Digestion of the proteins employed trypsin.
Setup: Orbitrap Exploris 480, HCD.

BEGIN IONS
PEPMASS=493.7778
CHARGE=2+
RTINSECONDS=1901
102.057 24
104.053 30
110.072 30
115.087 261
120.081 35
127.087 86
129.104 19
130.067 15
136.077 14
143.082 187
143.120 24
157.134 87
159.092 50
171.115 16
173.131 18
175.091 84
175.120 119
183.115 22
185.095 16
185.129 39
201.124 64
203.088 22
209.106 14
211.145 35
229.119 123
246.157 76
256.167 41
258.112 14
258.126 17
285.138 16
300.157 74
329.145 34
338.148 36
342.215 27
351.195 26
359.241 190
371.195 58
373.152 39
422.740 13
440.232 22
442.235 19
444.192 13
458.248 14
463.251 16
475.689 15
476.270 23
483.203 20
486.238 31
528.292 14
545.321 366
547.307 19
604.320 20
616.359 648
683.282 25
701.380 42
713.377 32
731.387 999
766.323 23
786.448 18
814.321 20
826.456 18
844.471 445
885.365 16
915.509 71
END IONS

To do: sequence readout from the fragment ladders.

The neutral mass calculated from the precursor m/z 493.7778 and charge 2+ is 985.541 Da.

y ladder (C-terminus first), start = water + proton (19.018):
y1 175.120: +156.102 = R
y2 246.157: +71.037 = A
y3 359.241: +113.084 = L/I
y4 545.321: +186.080 = W
y5 616.359: +71.038 = A
y6 731.387: +115.028 = D
y7 844.471: +113.084 = L/I
y8 915.509: +71.038 = A
MH+ exceeds the last y ion by 71.04, corresponding to A

b-ion series, N-terminus onward, starting at 1.007 (a proton):
b2 143.082: +142.075 = a mass that would fit A + A
b3 256.167: +113.085 = L/I
b4 371.195: +115.028 = D
b5 442.235: +71.040 = A

The matched peptide reads AALDAWLAR and has a calculated mass of 985.535 Da. Telling L from I takes more than these masses.

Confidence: high, 99%
Ion assignments: {"y1": 175.120, "y2": 246.157, "y3": 359.241, "y4": 545.321, "y5": 616.359, "y6": 731.387, "y7": 844.471, "y7 2+": 422.740, "y8": 915.509, "b2": 143.082, "b3": 256.167, "b4": 371.195, "b5": 442.235, "y3-NH3": 342.215, "y4-NH3": 528.292, "y6-H2O": 713.377, "y7-H2O": 826.456, "a2": 115.087, "internal AL-CO": 157.134, "internal AL": 185.129, "internal LD-CO": 201.124, "internal LD": 229.119, "internal AW": 258.126, "internal ALD": 300.157, "internal DAW": 373.152, "internal LDAW": 486.238, "immonium W": 159.092}